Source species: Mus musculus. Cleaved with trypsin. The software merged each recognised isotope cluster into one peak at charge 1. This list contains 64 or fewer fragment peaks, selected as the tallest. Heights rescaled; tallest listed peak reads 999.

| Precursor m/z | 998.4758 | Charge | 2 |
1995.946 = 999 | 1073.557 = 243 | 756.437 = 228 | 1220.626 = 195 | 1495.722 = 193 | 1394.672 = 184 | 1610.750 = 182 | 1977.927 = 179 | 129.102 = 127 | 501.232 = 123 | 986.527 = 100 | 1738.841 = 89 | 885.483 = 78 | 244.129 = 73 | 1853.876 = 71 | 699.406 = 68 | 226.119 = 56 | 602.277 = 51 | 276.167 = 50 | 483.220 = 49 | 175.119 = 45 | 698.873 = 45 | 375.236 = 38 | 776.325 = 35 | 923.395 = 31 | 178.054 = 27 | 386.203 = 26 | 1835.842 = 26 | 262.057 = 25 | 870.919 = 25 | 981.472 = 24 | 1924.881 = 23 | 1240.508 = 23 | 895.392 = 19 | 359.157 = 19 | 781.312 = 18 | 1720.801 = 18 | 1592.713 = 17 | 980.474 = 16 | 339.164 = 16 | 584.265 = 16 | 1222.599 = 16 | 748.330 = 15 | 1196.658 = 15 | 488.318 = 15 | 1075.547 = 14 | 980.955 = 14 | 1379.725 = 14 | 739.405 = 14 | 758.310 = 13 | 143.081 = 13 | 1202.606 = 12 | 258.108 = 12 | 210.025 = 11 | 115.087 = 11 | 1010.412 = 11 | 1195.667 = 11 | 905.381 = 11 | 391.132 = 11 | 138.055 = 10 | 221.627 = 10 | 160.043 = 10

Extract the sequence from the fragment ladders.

Converting the precursor at m/z 998.4758 (2+) to neutral mass gives 1994.937 Da.

y ladder (C-terminus first), start = water + proton (19.018):
y1 175.119: +156.101 = R
y2 276.167: +101.048 = T
y3 375.236: +99.069 = V
y4 488.318: +113.082 = L/I
y? 756.437: +268.119 = a gap that fits H + M (order open)
y? 885.483: +129.046 = E
y? 986.527: +101.044 = T
y? 1073.557: +87.030 = S
y? 1220.626: +147.069 = F
y? 1394.672: +174.046 = perhaps S + S
y? 1495.722: +101.050 = T
y? 1610.750: +115.028 = D
y? 1738.841: +128.091 = K
y? 1853.876: +115.035 = D
Whole peptide (MH+) minus the last y ion: 142.07 = perhaps A + A

The b ions, taken from the N-terminus, build up from a proton (1.007):
b2 143.081: +142.074 = perhaps A + A
b3 258.108: +115.027 = D
b4 386.203: +128.095 = K
b5 501.232: +115.029 = D
b6 602.277: +101.045 = T
b? 776.325: +174.048 = perhaps S + S
b? 923.395: +147.070 = F
b? 1240.508: +317.113 = a gap that fits M + W (order open)

Partial sequence: (142.074 Da)DKDT(174.048 Da)FSTE(268.119 Da)LVTR. Any L could be I.

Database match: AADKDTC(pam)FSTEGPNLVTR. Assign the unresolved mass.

AA accounts for the 142.074 gap (calc. 142.074).
C(pam) accounts for the 174.048 gap (calc. 174.046).
GPN accounts for the 268.119 gap (calc. 268.117).
The peptide's calculated mass is 1994.937 Da.

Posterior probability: 90%
Explained peaks:
115.087  a2
143.081  b2
175.119  y1
244.129  internal-DK
258.108  b3
276.167  y2
359.157  internal-DKD
375.236  y3
386.203  b4
483.220  b5-H2O
488.318  y4
501.232  b5
584.265  b6-H2O
602.277  b6
739.405  y7-NH3
748.330  a7
756.437  y7
758.310  b7-H2O
776.325  b7
885.483  y8
895.392  a8
905.381  b8-H2O
923.395  b8
986.527  y9
1073.557  y10
1202.606  y11-H2O
1220.626  y11
1240.508  b11
1394.672  y12
1495.722  y13
1610.750  y14
1738.841  y15
1853.876  y16
1995.946  precursor